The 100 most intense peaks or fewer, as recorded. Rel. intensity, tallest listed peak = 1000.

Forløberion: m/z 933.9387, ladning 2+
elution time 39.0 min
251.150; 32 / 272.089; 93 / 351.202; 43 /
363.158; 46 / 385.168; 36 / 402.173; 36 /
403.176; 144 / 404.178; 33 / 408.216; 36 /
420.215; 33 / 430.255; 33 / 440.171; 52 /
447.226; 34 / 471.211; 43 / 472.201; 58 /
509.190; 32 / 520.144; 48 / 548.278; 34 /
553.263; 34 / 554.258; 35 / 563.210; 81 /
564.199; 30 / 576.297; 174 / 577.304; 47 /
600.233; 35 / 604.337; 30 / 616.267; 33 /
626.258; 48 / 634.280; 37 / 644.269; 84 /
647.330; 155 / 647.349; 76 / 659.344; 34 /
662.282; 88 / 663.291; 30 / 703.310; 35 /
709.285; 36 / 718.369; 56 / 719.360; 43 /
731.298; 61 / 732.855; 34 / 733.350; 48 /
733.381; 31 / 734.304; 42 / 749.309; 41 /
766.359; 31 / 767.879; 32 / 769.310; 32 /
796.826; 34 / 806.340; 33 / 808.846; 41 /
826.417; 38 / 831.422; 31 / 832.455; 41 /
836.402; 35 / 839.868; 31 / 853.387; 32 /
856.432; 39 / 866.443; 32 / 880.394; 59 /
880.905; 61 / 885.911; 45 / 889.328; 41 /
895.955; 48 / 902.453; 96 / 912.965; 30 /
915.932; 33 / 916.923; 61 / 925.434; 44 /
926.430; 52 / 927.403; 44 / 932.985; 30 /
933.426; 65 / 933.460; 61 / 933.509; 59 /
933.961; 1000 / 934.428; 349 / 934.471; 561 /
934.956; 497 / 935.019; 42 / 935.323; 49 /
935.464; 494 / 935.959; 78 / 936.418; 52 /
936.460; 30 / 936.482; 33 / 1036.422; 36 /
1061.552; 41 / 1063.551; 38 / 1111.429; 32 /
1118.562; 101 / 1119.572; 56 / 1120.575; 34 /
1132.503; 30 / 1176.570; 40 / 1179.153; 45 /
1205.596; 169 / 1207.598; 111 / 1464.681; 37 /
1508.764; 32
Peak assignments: 576.297 y6; 647.330 y7 +A; 718.369 y8 +A; 1061.552 y11 +ETL; 1118.562 y12 +G; 1205.596 y13 +S; 1464.681 y15 +C(+57.02)V; 732.855 y15++; 403.176 b4; 563.210 b5 +C(+57.02); 662.282 b6 +V; 749.309 b7 +S; 806.340 b8 +G; 1036.422 b10 +ET; 272.089 b3-H2O; 385.168 b4-H2O; 644.269 b6-H2O; 731.298 b7-H2O; 634.280 a6; 925.434 parent-NH3++; 404.178 b4 M+1; 577.304 y6 M+1; 663.291 b6 M+1; 733.350 y15++ M+1; 1119.572 y12 M+1; 1120.575 y12 M+2
ID: DSSLC(+57.02)VSGETLAAGTSSPK [99%]
Protein: TATA element modulatory factor (TMF1, P82094); Position in protein: 154-172; Taxon: Homo sapiens; Precursor neutral mass: 1865.863 Da; Order not shown by the fragments: D1-L4, E9-T10, G14-K19

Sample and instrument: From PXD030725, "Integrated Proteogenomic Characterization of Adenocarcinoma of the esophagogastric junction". The biological source of the sample is Homo sapiens. Conditions of this sample: material: esophagogastric junction tissue. Digestion enzyme: trypsin. The data come from autoflex.